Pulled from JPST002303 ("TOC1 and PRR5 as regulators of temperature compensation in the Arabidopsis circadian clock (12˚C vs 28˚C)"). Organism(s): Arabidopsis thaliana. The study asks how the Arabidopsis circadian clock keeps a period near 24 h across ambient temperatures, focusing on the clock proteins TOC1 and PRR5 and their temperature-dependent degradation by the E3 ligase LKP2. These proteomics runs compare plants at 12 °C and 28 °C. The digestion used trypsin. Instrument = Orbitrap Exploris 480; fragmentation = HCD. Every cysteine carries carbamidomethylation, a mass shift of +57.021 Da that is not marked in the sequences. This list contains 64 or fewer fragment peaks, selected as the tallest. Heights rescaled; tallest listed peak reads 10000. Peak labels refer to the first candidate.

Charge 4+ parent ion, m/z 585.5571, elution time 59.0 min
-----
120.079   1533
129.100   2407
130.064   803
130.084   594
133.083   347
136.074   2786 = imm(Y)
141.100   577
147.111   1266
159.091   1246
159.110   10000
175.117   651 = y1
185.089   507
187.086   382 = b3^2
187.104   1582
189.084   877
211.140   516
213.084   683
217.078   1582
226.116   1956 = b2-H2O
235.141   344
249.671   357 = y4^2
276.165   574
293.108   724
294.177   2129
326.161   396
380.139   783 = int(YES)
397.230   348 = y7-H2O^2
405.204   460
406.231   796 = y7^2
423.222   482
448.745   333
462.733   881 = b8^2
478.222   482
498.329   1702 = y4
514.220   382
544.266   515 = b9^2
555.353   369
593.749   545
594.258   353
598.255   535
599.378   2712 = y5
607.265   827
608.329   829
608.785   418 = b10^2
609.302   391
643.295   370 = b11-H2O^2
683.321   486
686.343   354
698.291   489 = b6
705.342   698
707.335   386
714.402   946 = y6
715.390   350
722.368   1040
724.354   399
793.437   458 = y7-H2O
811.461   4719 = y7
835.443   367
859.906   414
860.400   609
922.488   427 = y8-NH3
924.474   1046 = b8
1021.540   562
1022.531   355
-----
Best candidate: DKEHSTIIYESPQPDTPLLR
How sure: 0.90
Formula: C103H163N27O35; Theoretical neutral mass: 2338.1805 Da; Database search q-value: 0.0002; Residues whose order the peaks leave open: D1-E3, H4-T6, S11-Q13, P17-L19